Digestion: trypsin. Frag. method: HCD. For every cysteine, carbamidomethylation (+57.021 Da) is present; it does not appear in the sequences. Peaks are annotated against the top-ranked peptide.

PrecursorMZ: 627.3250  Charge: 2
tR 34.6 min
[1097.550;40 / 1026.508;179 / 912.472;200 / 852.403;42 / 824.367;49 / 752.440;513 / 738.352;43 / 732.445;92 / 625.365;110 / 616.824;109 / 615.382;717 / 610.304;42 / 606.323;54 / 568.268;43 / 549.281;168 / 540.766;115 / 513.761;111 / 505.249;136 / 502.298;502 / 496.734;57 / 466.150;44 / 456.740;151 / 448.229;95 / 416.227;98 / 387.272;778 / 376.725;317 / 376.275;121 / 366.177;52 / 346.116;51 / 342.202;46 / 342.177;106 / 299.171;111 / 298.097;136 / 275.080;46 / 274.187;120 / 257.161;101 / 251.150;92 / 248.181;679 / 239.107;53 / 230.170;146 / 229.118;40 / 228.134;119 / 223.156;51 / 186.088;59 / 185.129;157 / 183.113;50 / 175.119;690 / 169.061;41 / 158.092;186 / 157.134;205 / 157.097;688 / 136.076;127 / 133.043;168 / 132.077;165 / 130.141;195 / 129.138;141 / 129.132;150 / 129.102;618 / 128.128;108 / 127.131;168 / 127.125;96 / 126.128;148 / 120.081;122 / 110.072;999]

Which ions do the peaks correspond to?
175.119 → y1
274.187 → y2
387.272 → y3
502.298 → y4
615.382 → y5
752.440 → y6
376.725 → y6 2+
912.472 → y7
456.740 → y7 2+
1026.508 → y8
513.761 → y8 2+
1097.550 → y9
549.281 → y9 2+
157.097 → b1
228.134 → b2
342.177 → b3
158.092 → y1-NH3
257.161 → y2-NH3
448.229 → y7-NH3 2+
505.249 → y8-NH3 2+
540.766 → y9-NH3 2+
129.102 → a1
186.088 → int AN
223.156 → int HL-CO
229.118 → int LD
251.150 → int HL
275.080 → int NC
298.097 → int CH
342.202 → int LDL
346.116 → int ANC
366.177 → int HLD
110.072 → imm H
133.043 → imm C(cam)

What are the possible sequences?
(+43.01)-LANCHLDLVR
Confidence: secure

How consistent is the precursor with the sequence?
Compared with the calculated m/z (627.3246), the error amounts to +0.6 ppm.

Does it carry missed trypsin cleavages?
Zero missed sites.